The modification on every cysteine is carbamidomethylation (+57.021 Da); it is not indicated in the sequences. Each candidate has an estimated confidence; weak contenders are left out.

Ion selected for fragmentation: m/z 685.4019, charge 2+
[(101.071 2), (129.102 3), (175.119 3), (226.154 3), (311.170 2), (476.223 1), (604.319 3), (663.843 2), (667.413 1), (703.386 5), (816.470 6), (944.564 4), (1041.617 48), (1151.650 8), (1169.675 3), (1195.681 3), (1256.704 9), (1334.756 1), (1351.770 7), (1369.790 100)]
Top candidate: LSQPKIVKWDR [firm]
PTMs: none
Chemical formula: C63H104N18O16
Share of listed intensity explained: 90%
Neutral mass: 1368.789 Da
Order not shown by the fragments: W9-D10
Fragment assignments: 101.071 is immonium Q, 175.119 is y1+, 226.154 is internal PK, 311.170 is b3-H2O+, 476.223 is y3+, 604.319 is y4+, 667.413 is b6+, 703.386 is y5+, 816.470 is y6+, 944.564 is y7+, 1041.617 is y8+, 1169.675 is y9+, 1195.681 is b10+, 1256.704 is y10+, 1369.790 is parent+

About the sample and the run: The sample: organism: Homo sapiens infected with Mycobacterium bovis BCG; strain: THP-1; material: macrophage-like cells (PMA-differentiated); treatment: infection with BCG-GFP; extract: HLA class I-bound peptides (W6/32 immunoprecipitation); fraction: pooled odd HPLC fractions. The peptides were measured without protease digestion. Acquisition instrument: Orbitrap Fusion Lumos.